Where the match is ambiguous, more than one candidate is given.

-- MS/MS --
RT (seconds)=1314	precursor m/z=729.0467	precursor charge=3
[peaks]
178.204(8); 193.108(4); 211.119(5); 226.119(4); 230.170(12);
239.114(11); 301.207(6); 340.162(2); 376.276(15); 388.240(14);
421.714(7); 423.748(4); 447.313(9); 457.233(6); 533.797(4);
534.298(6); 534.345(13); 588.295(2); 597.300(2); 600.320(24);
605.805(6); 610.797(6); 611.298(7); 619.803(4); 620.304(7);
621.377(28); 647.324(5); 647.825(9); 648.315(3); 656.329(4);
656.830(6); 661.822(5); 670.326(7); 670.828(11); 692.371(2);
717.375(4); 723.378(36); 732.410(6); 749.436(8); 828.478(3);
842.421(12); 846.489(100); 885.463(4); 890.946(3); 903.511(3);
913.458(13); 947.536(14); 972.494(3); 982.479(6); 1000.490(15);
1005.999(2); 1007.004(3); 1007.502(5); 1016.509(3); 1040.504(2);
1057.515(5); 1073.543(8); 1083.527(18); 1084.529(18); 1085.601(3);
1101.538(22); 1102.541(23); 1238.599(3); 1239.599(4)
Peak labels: 376.276 [y1 +K(tmt)], 447.313 [y2 +A], 534.345 [y3 +S], 621.377 [y4 +S], 749.436 [y5 +Q], 846.489 [y6 +P], 423.748 [y6^2], 947.536 [y7 +T], 301.207 [b1 +(tmt)-A], 388.240 [b2 +S], 600.320 [b4 +PD], 842.421 [b6 +QN], 913.458 [b7 +A], 1000.490 [b8 +S], 1101.538 [b9 +T], 1238.599 [b10 +H], 619.803 [b10^2], 670.326 [b11^2 +T], 732.410 [y5-NH3], 828.478 [y6-H2O], 533.797 [y8-H2O^2], 982.479 [b8-H2O], 1083.527 [b9-H2O], 610.797 [b10-H2O^2], 885.463 [a7], 972.494 [a8], 1073.543 [a9], 723.378 [p-NH3^3], 211.119 [int(TH-CO)], 226.119 [int(PQ)], 239.114 [int(TH)], 340.162 [int(THT)], 230.170 [whole tag], 611.298 [b10-H2O^2 isotope], 670.828 [b11^2 isotope], 1084.529 [b9-H2O isotope], 1102.541 [b9 isotope], 1239.599 [b10 isotope]
Sequence: (tmt)-ASPDQNASTHTPQSSAK(tmt)
Confidence: almost certain, 99%
Precursor error: +0.3 ppm
Matched intensity: 81%
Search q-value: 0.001
From protein: Clathrin interactor 1 (Clint1, Q99KN9)
Position in protein: 306-322
Observed mass: 2184.118 Da

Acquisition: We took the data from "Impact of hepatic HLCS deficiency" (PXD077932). The sample was prepared from Mus musculus. Conditions of this sample: run type: fraction series; material: liver; genotype: Hlcs floxed; time: 24 h fasted; tmt mix: eGFP-injected control and iCre-injected Hlcs liver knockout; fraction: 19. Enzymatic digestion was performed using trypsin. These are HCD spectra acquired on Orbitrap Fusion Lumos.